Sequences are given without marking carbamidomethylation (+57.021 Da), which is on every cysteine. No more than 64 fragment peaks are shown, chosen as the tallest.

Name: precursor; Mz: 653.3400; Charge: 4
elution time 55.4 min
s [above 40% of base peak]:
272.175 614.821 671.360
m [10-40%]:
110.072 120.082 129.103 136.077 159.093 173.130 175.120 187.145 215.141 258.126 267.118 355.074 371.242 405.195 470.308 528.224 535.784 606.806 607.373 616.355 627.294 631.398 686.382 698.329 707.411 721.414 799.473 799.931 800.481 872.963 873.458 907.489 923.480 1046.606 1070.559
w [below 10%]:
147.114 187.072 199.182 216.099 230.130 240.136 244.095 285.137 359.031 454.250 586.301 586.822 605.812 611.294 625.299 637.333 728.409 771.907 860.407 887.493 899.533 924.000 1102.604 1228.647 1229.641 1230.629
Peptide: GKN[+0.9840]EFHVAKGSLIGTYWNHVVPR
How sure: possible, 60%
Other possibilities: GKNEFHVAKGSLIGTYWNHVVPR with an M+1 precursor (unlikely, 30%)
The 1 Da shift has two readings: isotope or deamidation.
From protein: Tectonin beta-propeller repeat-containing protein 2 (TECPR2, O15040)
Residues: 1093-1115
Observed mass: 2609.331 Da
Peak labels for the first candidate:
y1: 175.120
y2: 272.175
y3: 371.242
y4: 470.308
y5: 607.373
y6: 721.414
y7: 907.489
y7 2+: 454.250
y8: 1070.559
y8 2+: 535.784
y9 2+: 586.301
y10 2+: 614.821
y11 2+: 671.360
y14 2+: 799.931
y10-H2O 2+: 605.812
internal-FH: 285.137
immonium H: 110.072
immonium F: 120.082
immonium Y: 136.077
immonium W: 159.093

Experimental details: Sample organism: Homo sapiens. Fragmentation = HCD.